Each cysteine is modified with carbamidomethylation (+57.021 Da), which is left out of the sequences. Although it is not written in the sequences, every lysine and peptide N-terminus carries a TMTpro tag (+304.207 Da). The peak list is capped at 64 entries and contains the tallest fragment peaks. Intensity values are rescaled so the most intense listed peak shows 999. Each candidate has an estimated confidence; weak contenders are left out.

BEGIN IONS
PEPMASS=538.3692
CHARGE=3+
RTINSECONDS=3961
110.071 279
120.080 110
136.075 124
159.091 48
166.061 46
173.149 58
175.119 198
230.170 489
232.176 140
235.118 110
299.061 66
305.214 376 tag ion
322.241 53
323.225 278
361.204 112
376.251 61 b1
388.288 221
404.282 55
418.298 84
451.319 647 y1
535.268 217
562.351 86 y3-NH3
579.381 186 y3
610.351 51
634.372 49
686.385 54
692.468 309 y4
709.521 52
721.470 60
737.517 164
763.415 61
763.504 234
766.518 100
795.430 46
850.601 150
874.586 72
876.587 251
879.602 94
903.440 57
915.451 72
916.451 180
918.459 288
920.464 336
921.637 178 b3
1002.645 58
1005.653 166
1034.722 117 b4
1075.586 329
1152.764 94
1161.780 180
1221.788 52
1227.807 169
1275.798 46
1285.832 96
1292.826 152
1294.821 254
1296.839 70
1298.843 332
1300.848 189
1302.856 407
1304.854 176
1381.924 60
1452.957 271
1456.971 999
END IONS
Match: ALKLGAK
Estimated probability: 0.90
Mods: only the fixed ones | Formula: C56[13C]21H136N12[15N]6O17 | Explained intensity: 18% | Neutral mass: 1612.086 Da

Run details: This one is from Mus musculus. The sample: material: chondrocytes; extract: total protein (unenriched); fraction: 01. Digest: trypsin. The mass spectrometer was Orbitrap Fusion Lumos.